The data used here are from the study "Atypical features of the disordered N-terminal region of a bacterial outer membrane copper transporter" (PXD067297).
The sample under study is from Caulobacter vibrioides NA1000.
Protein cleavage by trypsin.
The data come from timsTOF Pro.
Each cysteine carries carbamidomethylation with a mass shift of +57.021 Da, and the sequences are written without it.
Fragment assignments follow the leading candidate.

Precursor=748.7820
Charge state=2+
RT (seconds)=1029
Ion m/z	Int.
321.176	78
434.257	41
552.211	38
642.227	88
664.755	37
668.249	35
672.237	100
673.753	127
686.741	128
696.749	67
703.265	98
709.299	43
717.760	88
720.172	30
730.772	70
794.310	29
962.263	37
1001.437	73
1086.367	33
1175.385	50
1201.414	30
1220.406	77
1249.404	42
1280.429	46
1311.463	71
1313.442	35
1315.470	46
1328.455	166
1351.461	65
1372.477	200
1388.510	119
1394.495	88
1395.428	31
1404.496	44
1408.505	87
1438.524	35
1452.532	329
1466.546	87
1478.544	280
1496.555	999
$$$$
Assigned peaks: -
Top hit: not identified
Measured neutral mass: 1495.549 Da